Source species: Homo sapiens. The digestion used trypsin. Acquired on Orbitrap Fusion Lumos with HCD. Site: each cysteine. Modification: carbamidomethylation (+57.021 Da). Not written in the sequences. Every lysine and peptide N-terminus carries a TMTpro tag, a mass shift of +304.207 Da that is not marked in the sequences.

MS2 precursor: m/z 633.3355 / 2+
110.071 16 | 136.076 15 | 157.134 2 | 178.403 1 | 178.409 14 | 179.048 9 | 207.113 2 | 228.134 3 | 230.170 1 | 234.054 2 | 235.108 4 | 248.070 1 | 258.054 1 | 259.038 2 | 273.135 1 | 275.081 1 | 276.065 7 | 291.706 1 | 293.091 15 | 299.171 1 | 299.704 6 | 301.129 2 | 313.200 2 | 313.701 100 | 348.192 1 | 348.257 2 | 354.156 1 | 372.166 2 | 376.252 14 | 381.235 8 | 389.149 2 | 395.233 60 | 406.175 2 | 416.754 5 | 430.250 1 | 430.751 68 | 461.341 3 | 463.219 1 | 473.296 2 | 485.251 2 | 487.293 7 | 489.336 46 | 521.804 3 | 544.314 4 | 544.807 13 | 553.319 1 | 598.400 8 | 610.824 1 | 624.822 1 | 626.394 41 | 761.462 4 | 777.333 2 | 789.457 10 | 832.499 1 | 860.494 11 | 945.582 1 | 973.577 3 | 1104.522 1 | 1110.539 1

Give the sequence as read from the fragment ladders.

The precursor, m/z 633.3355 with charge state 2+, has neutral mass 1264.656 Da.

y series, read from the C-terminus, starting from water plus a proton (19.018):
y1 179.048: +160.030 = C(+57.02)
y2 293.091: +114.043 = N
y3 406.175: +113.084 = L/I
y 777.333: +371.158 = a stretch that the mass alone does not identify
Final y -> MH+: 488.33 = a mass that would fit A + L/I, after taking off the terminal +304.21

b ions, from the N-terminus, starting at a proton (1.007):
b1 376.252: +375.245 = A with the terminal +304.21
b2 489.336: +113.084 = L/I
b3 626.394: +137.058 = H
b4 789.457: +163.063 = Y
b5 860.494: +71.037 = A
b6 973.577: +113.083 = L/I
Beyond the last b ion, up to the whole peptide (MH+, less water): 274.08 = a mass that would fit C(+57.02) + N

So the match is AIHYALNC, and its mass works out to 1264.656 Da. The ladders do not distinguish L from I.

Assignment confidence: 0.99
Fragment matches:
imm. H	110.071
imm. Y	136.076
y1	179.048
int YA-28	207.113
int LN	228.134
int YA	235.108
int HY-28	273.135
y2-18	275.081
y2-17	276.065
y2	293.091
int ALN	299.171
int HY	301.129
int YAL	348.192
a1	348.257
int HYA	372.166
b1	376.252
y3-17	389.149
b4^2	395.233
y3	406.175
b5^2	430.751
a2	461.341
int IHYA	485.251
b6^2	487.293
b2	489.336
b7^2	544.314
a3	598.400
precursor-17^2	624.822
b3	626.394
a4	761.462
y6	777.333
b4	789.457
a5	832.499
b5	860.494
a6	945.582
b6	973.577